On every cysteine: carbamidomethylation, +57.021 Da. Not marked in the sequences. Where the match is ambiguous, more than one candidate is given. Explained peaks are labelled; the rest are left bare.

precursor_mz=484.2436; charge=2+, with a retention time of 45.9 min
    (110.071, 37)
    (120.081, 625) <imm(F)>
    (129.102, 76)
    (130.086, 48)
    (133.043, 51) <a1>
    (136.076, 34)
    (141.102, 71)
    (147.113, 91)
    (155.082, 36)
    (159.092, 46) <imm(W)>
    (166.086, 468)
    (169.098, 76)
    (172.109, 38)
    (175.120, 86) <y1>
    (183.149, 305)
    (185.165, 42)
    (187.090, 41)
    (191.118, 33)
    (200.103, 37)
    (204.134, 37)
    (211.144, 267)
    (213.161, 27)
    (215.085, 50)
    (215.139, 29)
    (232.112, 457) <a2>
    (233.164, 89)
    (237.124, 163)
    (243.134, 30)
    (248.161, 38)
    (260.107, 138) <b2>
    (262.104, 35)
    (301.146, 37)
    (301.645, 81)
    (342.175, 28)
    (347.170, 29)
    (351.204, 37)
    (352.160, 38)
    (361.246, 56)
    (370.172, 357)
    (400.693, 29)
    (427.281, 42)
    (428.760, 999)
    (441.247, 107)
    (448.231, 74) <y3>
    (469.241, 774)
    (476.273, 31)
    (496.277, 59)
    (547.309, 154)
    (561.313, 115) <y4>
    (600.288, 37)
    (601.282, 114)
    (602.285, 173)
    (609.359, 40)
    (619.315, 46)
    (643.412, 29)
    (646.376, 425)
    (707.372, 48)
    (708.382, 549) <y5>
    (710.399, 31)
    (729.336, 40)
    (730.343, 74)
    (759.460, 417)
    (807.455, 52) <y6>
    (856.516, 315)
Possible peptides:
  CVFLSWR (0.98)
Chemical formula: C45H66N12O10S
Calculated mass: 966.4746 Da
Precursor mass error: -2.0 ppm
Explained intensity: 24%
Backbone bonds with an ion: 5 of 6
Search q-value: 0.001
Measured neutral mass: 966.473 Da

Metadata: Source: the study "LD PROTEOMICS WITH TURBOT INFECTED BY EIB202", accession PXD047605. The sample was sourced from Scophthalmus maximus. Recorded for this sample: material: liver lipid droplets; time: 48 hours post-injection; treatment: PBS injection (control). The proteins had been digested by trypsin. Spectra were recorded on Q Exactive HF using HCD fragmentation.